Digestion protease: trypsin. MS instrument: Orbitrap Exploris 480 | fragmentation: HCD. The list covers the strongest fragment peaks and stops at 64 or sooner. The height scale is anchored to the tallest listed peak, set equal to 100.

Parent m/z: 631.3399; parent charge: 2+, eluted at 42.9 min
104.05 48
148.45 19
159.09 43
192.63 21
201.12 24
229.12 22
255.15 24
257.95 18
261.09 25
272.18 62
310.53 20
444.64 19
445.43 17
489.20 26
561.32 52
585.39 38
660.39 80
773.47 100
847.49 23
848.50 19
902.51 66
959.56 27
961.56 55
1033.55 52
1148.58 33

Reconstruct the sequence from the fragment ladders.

The 2+ precursor at m/z 631.3399 corresponds to a neutral mass of 1260.665 Da.

Starting from water plus a proton (19.018), the y series reads from the C-terminus:
y(n) 561.32: +542.30 = unidentified residues
y(n) 660.39: +99.07 = V
y(n) 773.47: +113.08 = L/I
y(n) 902.51: +129.04 = E
y(n) 1033.55: +131.04 = M
y(n) 1148.58: +115.03 = D
Gap between the last y ion and the whole peptide (MH+): 113.09 = L/I

b series, read from the N-terminus, beginning at a proton (1.007):
b2 229.12: +228.11 = a mass that would fit D + L/I, or E + V, or M + P
b4 489.20: +260.08 = a mass that would fit E + M

Putting the steps together: LDMELV[gap 542.30]. This is not a full sequence. L is written for L/I.

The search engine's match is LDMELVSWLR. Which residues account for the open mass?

542.30: SWLR, 542.297 by calculation
Total: 1260.654 Da calculated, 1260.665 Da from the precursor.

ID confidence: 0.99
Peak annotations: 104.05 immonium M; 159.09 immonium W; 201.12 a2+; 229.12 b2+; 261.09 internal-ME; 489.20 b4+; 561.32 y4+; 660.39 y5+; 773.47 y6+; 902.51 y7+; 1033.55 y8+; 1148.58 y9+